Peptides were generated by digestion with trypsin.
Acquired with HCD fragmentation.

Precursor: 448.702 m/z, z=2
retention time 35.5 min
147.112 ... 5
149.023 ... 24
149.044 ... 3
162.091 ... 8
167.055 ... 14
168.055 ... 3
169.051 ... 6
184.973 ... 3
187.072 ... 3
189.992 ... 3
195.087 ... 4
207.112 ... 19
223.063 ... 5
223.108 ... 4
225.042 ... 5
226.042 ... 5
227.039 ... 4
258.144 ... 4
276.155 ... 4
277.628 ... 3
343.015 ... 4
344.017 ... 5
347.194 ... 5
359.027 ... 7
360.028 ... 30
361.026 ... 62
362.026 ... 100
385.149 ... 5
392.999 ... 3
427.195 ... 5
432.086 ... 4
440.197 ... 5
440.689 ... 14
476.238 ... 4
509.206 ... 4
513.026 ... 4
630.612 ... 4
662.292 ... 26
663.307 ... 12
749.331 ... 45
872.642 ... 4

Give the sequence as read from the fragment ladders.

The neutral mass of the precursor (m/z 448.702, 2+) is 895.389 Da.

y series, read from the C-terminus, starting from water plus a proton (19.018):
y1 147.112: +128.094 = K
y2 276.155: +129.043 = E
y3 347.194: +71.039 = A
y4 476.238: +129.044 = E
y6 662.292: +186.054 = a gap consistent with A + D, or E + G
y7 749.331: +87.039 = S
Last y ion to whole peptide (MH+): 147.07 = F

Combined: FS{186.054}EAEK. These steps give only the mass of each gap.

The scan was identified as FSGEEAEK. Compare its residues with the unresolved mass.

The gap of 186.054 is GE, calculated 186.064.
Calculated mass 895.392 Da; observed 895.389 Da.

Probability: 0.99
Assignments: 147.112 = y1; 207.112 = a2; 258.144 = y2-H2O; 276.155 = y2; 347.194 = y3; 440.197 = parent-NH3++; 476.238 = y4; 662.292 = y6; 749.331 = y7